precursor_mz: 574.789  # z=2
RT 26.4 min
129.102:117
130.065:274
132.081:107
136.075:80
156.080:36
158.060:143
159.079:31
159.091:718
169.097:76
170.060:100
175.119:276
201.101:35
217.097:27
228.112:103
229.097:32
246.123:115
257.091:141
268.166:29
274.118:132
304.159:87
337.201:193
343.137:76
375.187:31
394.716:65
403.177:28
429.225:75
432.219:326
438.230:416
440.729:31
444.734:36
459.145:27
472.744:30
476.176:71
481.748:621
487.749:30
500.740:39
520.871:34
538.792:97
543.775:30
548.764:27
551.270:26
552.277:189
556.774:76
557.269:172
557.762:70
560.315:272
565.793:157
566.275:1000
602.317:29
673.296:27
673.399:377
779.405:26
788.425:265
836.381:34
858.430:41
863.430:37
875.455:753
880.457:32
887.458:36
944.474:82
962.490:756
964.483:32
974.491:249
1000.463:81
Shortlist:
1. WSSDLKQER 99%
Mods: none; Chemical formula: C49H77N15O17; Calculated mass: 1147.5622 Da; Cleavages seen: 8 of 8; Protein's organism: Homo sapiens; Precursor neutral mass: 1147.563 Da
Assigned peaks: 159.091 immonium W; 175.119 y1; 246.123 a2; 274.118 b2; 304.159 y2; 337.201 y5++; 343.137 b3-H2O; 394.716 y6++; 429.225 y7-H2O++; 432.219 y3; 438.230 y7++; 472.744 y8-H2O++; 476.176 b4; 481.748 y8++; 560.315 y4; 566.275 precursor-NH3++; 673.399 y5; 788.425 y6; 858.430 y7-NH3; 875.455 y7; 944.474 y8-H2O; 962.490 y8

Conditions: The sample material stems from Homo sapiens. Proteolysis: trypsin. Fragmentation mode: HCD.